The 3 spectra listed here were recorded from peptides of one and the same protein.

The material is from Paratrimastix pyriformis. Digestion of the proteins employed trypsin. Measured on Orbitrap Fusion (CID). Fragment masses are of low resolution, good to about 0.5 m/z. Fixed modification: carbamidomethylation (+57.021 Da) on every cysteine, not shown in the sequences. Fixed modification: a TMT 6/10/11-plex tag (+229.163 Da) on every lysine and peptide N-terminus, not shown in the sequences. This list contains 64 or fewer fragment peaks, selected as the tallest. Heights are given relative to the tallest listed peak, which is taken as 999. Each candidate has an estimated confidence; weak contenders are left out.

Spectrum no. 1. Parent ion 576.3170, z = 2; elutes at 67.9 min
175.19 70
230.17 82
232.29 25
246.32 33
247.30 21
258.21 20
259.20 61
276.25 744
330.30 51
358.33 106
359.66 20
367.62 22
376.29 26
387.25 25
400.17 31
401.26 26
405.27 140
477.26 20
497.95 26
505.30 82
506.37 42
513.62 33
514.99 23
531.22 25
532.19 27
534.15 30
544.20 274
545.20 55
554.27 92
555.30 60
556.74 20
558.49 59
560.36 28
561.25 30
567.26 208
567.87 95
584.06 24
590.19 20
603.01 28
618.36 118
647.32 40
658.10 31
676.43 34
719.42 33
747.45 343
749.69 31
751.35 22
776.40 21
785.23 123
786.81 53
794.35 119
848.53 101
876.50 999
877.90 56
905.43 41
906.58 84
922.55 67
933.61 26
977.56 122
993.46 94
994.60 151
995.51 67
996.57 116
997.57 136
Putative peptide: QFLEETR
Reliability: near certain
Competing matches: n/a
Peak identities: 175.19 [y(1)+], 276.25 [y(2)+], 405.27 [y(3)+], 647.32 [y(5)+], 794.35 [y(6)+], 358.33 [b(1)+], 505.30 [b(2)+], 618.36 [b(3)+], 747.45 [b(4)+], 876.50 [b(5)+], 977.56 [b(6)+], 258.21 [y(2)-H2O+], 387.25 [y(3)-H2O+], 776.40 [y(6)-H2O+], 330.30 [a(1)+], 477.26 [a(2)+], 719.42 [a(4)+], 848.53 [a(5)+], 567.26 [p-H2O++]

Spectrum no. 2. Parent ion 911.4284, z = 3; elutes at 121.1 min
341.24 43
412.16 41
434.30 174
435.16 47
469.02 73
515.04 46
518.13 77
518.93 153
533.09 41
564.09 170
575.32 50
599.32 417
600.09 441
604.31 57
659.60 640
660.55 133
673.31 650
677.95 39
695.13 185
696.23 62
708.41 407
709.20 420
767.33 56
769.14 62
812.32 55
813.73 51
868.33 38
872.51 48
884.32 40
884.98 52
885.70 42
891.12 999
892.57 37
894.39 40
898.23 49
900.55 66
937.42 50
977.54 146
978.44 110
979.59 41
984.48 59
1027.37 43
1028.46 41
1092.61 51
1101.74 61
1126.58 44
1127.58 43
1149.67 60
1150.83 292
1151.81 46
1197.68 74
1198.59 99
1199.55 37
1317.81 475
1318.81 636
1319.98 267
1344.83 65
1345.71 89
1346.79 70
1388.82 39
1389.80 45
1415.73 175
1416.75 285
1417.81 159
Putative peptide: GCQYECVAFAPAGDPIYAVGSDR
Reliability: near certain
Competing matches: n/a
Peak identities: 434.30 [y(4)+], 604.31 [y(6)+], 767.33 [y(7)+], 977.54 [y(9)+], 1092.61 [y(10)+], 1149.67 [y(11)+], 1317.81 [y(13)+], 659.60 [y(13)++], 1388.82 [y(14)+], 695.13 [y(14)++], 1027.37 [b(6)+], 1126.58 [b(7)+], 564.09 [b(7)++], 1197.68 [b(8)+], 599.32 [b(8)++], 1344.83 [b(9)+], 1415.73 [b(10)+], 708.41 [b(10)++], 435.16 [y(4)+ M+1], 978.44 [y(9)+ M+1]

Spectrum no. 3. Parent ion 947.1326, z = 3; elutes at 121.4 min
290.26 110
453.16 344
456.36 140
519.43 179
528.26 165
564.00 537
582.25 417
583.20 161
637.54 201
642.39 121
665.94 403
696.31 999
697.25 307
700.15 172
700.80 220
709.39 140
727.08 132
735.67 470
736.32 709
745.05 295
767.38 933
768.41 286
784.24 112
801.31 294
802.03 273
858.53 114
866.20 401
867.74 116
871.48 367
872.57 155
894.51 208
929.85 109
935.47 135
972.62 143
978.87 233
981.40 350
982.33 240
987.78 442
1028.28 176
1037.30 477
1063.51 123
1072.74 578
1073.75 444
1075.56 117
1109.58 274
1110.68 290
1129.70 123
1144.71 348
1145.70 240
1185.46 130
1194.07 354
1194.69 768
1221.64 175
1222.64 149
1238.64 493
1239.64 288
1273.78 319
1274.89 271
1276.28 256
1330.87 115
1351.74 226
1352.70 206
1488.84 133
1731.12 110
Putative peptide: LIADTQTTAEGSALEQDVANEYDR
Reliability: near certain
Competing matches: n/a
Peak identities: 290.26 [y(2)+], 453.16 [y(3)+], 582.25 [y(4)+], 696.31 [y(5)+], 767.38 [y(6)+], 981.40 [y(8)+], 1109.58 [y(9)+], 1238.64 [y(10)+], 1351.74 [y(11)+], 784.24 [y(14)++], 456.36 [b(2)+], 642.39 [b(4)+], 871.48 [b(6)+], 972.62 [b(7)+], 1144.71 [b(9)+], 1273.78 [b(10)+], 637.54 [b(10)++], 1330.87 [b(11)+], 665.94 [b(11)++], 709.39 [b(12)++], 1488.84 [b(13)+], 745.05 [b(13)++], 801.31 [b(14)++], 1731.12 [b(15)+], 929.85 [b(16)++], 987.78 [b(17)++], 1037.30 [b(18)++], 1072.74 [b(19)++], 1129.70 [b(20)++], 1194.07 [b(21)++], 1028.28 [b(18)-H2O++], 1063.51 [b(19)-H2O++], 866.20 [b(15)++ or y(7)+], 583.20 [y(4)+ M+1], 697.25 [y(5)+ M+1], 768.41 [y(6)+ M+1], 872.57 [b(6)+ M+1], 982.33 [y(8)+ M+1], 1145.70 [b(9)+ M+1], 1239.64 [y(10)+ M+1], 1274.89 [b(10)+ M+1], 1352.70 [y(11)+ M+1]

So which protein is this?
Cilia- and flagella-associated protein 57 (PAPYR_6134, A0ABQ8UFZ9).

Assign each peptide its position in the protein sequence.
GCQYECVAFAPAGDPIYAVGSDR (180-202), LIADTQTTAEGSALEQDVANEYDR (900-923), QFLEETR (926-932).

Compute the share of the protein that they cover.
They cover 5% of the protein, 54 of its 1096 residues.